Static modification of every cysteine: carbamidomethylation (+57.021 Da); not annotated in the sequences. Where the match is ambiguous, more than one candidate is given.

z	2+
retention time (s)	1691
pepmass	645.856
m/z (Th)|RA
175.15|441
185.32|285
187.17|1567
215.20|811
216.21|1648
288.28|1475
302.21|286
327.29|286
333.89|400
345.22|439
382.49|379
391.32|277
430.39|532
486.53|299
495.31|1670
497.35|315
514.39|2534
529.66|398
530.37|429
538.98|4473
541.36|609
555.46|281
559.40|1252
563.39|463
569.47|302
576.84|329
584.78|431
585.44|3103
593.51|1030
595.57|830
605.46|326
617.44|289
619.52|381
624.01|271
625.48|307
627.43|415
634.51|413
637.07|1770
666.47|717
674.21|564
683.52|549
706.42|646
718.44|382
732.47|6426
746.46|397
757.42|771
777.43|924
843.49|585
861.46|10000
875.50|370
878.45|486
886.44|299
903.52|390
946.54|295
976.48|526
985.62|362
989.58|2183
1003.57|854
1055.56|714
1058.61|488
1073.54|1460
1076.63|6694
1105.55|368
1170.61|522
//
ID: TLSKEFAPEIR
How sure: very high
Chemical formula: C58H95N15O18
Theoretical neutral mass: 1289.6980 Da
Share of listed intensity explained: 73%
Bonds covered: 9 of 10
Neutral mass: 1289.697 Da
Fragment annotation: {"175.15": "y1", "288.28": "y2", "514.39": "y4", "585.44": "y5", "732.47": "y6", "861.46": "y7", "989.58": "y8", "495.31": "y8²⁺", "1076.63": "y9", "538.98": "y9²⁺", "595.57": "y10²⁺", "215.20": "b2", "302.21": "b3", "430.39": "b4", "559.40": "b5", "706.42": "b6", "777.43": "b7", "1003.57": "b9", "497.35": "y4-NH3", "843.49": "y7-H2O", "1058.61": "y9-H2O", "541.36": "b5-H2O", "985.62": "b9-H2O", "187.17": "a2", "637.07": "p-H2O²⁺"}

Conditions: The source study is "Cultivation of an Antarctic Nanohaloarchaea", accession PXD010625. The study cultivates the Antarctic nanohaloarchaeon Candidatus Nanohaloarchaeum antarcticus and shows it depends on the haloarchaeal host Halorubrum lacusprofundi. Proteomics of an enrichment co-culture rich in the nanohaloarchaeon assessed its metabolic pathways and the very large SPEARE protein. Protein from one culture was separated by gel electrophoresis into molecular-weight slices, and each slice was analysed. Sample details: run type: fraction series; organism: Candidatus Nanohaloarchaeum antarcticus with Halorubrum lacusprofundi (enrichment co-culture); material: cells (whole cell protein extract); extract: SDS-PAGE gel slice, in-gel trypsin digest; fraction: gel slice below 52 kDa. Peptides were produced with trypsin as the protease. Tandem mass spectra were obtained on Orbitrap Fusion Lumos. Fragment masses are of low resolution, good to about 0.5 m/z.